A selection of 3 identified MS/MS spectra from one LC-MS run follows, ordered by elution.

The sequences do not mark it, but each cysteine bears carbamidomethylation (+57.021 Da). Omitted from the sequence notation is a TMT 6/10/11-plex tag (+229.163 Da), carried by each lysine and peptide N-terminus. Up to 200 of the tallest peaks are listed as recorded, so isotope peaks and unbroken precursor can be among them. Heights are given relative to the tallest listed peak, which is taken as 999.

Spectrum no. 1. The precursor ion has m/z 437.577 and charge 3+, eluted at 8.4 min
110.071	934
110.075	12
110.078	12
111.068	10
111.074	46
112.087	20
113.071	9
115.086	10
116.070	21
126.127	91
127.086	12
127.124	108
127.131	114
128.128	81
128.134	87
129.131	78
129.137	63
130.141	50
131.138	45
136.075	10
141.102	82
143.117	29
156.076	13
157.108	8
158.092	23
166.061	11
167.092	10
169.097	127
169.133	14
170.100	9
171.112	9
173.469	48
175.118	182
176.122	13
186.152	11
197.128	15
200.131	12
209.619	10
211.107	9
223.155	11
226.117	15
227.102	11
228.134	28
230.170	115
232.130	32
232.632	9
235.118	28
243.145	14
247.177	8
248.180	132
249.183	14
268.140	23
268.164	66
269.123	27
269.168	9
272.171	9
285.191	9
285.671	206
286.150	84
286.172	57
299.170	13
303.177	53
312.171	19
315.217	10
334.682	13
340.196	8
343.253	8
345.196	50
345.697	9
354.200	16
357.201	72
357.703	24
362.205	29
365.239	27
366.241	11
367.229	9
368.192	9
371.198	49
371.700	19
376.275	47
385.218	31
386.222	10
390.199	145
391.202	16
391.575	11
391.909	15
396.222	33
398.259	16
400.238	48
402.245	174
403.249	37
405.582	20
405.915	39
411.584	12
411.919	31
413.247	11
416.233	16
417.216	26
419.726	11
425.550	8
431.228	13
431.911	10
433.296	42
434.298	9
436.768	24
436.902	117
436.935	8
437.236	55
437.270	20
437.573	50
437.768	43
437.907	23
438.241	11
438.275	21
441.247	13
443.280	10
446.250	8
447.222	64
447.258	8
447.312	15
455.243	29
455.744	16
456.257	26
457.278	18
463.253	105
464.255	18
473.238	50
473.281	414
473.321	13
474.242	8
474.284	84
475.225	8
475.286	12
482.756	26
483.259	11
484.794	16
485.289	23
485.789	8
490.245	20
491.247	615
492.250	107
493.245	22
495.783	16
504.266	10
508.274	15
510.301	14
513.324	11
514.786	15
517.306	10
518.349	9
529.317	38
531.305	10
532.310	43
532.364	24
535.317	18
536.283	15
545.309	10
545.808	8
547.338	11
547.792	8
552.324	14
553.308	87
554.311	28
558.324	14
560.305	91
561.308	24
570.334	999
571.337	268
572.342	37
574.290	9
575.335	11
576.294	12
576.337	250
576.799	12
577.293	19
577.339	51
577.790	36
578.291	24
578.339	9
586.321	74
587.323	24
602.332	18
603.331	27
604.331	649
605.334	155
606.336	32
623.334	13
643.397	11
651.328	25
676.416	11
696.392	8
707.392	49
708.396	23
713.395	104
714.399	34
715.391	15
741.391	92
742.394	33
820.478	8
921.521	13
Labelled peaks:
y1 +R 175.118
y2 +Q 303.177
y3 +V 402.245
y4 +A 473.281
y5 +P 570.334
y5²⁺ 285.671
y6 +H 707.392
y6²⁺ 354.200
y7 +L 820.478
y8 +T 921.521
b1 +C 390.199
b2 +T 491.247
b3 +L 604.331
b4 +H 741.391
b4²⁺ 371.198
b5²⁺ +P 419.726
b6²⁺ +A 455.243
y1-H2O 157.108
y1-NH3 158.092
y2-NH3 286.150
y3-NH3 385.218
y4-NH3 456.257
y5-NH3 553.308
b2-H2O 473.238
b3-H2O 586.321
a1 362.205
a2 463.253
a3 576.337
a4 713.395
int. PA-CO 141.102
int. AV-CO 143.117
int. PA 169.097
int. AV 171.112
int. VQ 228.134
int. HP 235.118
int. PAV 268.164
int. AVQ 299.170
int. PAVQ 396.222
imm(H) 110.071
imm(R-NH3) 112.087
whole tag 230.170
tag reporter 126.127
tag reporter 127.124
tag reporter 127.131
tag reporter 128.128
tag reporter 128.134
tag reporter 129.131
tag reporter 129.137
tag reporter 130.141
tag reporter 131.138
int. PA isotope 170.100
y1 isotope 176.122
int. PAV isotope 269.168
y5²⁺ isotope 286.172
b4²⁺ isotope 371.700
y3-NH3 isotope 386.222
b1 isotope 391.202
y3 isotope 403.249
b6²⁺ isotope 455.744
a2 isotope 464.255
b2-H2O isotope 474.242
y4 isotope 474.284
y4 2nd isotope 475.286
b2 isotope 492.250
y5-NH3 isotope 554.311
y5 isotope 571.337
y5 2nd isotope 572.342
a3 isotope 577.339
a3 2nd isotope 578.339
b3-H2O isotope 587.323
b3 isotope 605.334
b3 2nd isotope 606.336
y6 isotope 708.396
a4 isotope 714.399
b4 isotope 742.394
Candidates:
- CTLHPAVQR (0.99)
PTMs: only the fixed ones; Backbone bonds with an ion: 8 of 8

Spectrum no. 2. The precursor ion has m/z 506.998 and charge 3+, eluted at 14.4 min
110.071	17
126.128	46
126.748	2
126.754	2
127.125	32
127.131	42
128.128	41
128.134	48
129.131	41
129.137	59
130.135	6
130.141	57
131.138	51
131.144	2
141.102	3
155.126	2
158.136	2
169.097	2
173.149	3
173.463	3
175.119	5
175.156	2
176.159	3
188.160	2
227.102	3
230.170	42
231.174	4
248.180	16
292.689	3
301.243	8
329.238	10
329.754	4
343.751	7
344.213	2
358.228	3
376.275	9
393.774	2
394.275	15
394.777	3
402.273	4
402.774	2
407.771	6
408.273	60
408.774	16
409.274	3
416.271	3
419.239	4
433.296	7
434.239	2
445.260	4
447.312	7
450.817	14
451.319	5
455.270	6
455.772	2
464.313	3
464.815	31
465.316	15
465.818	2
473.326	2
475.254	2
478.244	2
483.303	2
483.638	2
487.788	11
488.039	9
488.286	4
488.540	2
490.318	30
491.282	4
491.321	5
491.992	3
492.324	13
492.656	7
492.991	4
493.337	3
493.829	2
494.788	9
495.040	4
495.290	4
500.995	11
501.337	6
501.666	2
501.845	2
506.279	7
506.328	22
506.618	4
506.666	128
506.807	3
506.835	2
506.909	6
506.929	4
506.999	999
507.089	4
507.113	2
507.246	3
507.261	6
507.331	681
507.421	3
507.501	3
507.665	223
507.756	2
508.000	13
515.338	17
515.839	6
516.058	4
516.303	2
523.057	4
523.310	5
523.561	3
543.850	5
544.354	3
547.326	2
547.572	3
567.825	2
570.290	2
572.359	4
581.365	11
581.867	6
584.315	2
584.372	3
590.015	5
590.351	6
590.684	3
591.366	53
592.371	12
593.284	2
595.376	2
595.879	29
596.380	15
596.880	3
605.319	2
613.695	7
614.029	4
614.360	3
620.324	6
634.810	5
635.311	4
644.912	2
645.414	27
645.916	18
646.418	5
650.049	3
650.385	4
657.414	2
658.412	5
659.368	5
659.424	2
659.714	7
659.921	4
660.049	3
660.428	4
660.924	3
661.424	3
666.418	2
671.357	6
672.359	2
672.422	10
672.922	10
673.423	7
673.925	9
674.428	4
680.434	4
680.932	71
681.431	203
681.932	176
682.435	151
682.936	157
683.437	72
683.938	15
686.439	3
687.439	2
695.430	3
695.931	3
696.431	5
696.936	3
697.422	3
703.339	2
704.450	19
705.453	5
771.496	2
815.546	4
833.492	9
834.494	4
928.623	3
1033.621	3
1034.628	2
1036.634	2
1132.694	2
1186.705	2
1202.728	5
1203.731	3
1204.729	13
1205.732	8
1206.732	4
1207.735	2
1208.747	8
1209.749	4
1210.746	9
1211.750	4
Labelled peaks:
y1 +K 376.275
y2 +G 433.296
y3 +G 490.318
y4 +T 591.366
y5 +I 704.450
y6 +E 833.492
y7²⁺ +K 595.879
b1 +V 329.238
b2²⁺ +K 343.751
b3 +E 815.546
b3²⁺ 408.273
b4 +I 928.623
b4²⁺ 464.815
b5²⁺ +T 515.338
b6²⁺ +G 543.850
b7²⁺ +G 572.359
y2-NH3 416.271
y5-H2O 686.439
y5-NH3²⁺ 344.213
a1 301.243
precursor-H2O³⁺ 500.995
precursor³⁺ 506.999
whole tag 230.170
tag reporter 126.128
tag reporter 127.125
tag reporter 127.131
tag reporter 128.128
tag reporter 128.134
tag reporter 129.131
tag reporter 129.137
tag reporter 130.135
tag reporter 130.141
tag reporter 131.138
tag reporter 131.144
whole tag isotope 231.174
b3²⁺ isotope 408.774
b3²⁺ 2nd isotope 409.274
b4²⁺ isotope 465.316
b4²⁺ 2nd isotope 465.818
y3 isotope 491.321
b5²⁺ isotope 515.839
b6²⁺ isotope 544.354
y4 isotope 592.371
y7²⁺ isotope 596.380
y7²⁺ 2nd isotope 596.880
y5-H2O isotope 687.439
y5 isotope 705.453
y6 isotope 834.494
Candidates:
- VKEITGGK (0.99)
PTMs: only the fixed ones; Backbone bonds with an ion: 7 of 7

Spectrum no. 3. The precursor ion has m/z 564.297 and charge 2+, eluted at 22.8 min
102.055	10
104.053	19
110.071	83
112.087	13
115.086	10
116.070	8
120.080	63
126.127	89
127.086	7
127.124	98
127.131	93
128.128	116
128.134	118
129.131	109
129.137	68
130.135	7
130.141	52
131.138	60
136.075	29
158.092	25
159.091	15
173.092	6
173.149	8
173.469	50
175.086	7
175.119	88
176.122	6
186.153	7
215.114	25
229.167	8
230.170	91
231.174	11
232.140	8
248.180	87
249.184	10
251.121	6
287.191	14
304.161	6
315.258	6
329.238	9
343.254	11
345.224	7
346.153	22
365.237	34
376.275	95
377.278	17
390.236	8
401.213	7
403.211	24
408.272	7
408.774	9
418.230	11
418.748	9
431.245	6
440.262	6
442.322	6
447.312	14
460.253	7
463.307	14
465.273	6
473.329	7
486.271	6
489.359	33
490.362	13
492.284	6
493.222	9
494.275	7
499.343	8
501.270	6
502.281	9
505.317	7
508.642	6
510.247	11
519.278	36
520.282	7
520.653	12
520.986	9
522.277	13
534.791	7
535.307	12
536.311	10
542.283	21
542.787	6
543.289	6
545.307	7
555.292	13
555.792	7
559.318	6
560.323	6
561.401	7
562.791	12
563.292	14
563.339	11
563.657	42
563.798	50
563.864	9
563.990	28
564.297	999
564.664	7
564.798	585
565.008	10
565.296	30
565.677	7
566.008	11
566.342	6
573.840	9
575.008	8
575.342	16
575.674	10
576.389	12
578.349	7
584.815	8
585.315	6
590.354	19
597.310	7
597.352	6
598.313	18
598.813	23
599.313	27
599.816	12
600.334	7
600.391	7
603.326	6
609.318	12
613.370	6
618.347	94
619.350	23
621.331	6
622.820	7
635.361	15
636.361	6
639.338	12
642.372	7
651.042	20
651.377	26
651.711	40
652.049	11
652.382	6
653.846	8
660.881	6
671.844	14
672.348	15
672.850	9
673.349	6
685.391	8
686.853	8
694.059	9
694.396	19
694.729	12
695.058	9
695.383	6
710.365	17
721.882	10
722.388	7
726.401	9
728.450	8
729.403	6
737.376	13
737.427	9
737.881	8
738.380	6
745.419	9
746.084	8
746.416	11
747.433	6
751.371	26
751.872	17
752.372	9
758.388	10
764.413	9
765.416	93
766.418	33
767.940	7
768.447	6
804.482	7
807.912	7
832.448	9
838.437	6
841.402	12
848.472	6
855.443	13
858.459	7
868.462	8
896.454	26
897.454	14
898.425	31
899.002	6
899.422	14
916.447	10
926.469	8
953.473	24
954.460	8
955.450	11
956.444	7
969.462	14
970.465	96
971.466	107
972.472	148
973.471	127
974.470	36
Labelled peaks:
y1 +R 175.119
y2 +G 232.140
y4 +FM 510.247
y5 +V 609.318
y6 +T 710.365
y7 +M 841.402
b1 +G 287.191
b2 +M 418.230
b3 +T 519.278
b4 +V 618.347
b5 +F 765.416
b6 +M 896.454
b7 +G 953.473
y1-NH3 158.092
y2-NH3 215.114
y3-NH3 346.153
y4-NH3 493.222
b3-H2O 501.270
b4-H2O 600.334
a2 390.236
a4 590.354
a6 868.462
precursor-H2O²⁺ 555.292
precursor²⁺ 564.297
imm(M) 104.053
imm(R-NH3) 112.087
imm(F) 120.080
whole tag 230.170
tag reporter 126.127
tag reporter 127.124
tag reporter 127.131
tag reporter 128.128
tag reporter 128.134
tag reporter 129.131
tag reporter 129.137
tag reporter 130.135
tag reporter 130.141
tag reporter 131.138
y1 isotope 176.122
whole tag isotope 231.174
b3 isotope 520.282
precursor-H2O²⁺ isotope 555.792
precursor²⁺ isotope 564.798
precursor²⁺ 2nd isotope 565.296
b4 isotope 619.350
b5 isotope 766.418
b6 isotope 897.454
Candidates:
- GMTVFMGR (0.99)
PTMs: only the fixed ones; Backbone bonds with an ion: 7 of 7

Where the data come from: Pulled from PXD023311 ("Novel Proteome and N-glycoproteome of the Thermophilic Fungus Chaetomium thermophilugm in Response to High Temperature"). This sample is of Thermochaetoides thermophila origin. Conditions of this sample: strain: CGMCC 3.17990; material: mycelium; medium: CCM medium; time: 3 days growth; temperature: 30, 50 and 55 °C mixed in one TMT set; fraction: 17. For digestion, trypsin was used. The mass spectrometer used was Q Exactive Plus, with HCD as the fragmentation method.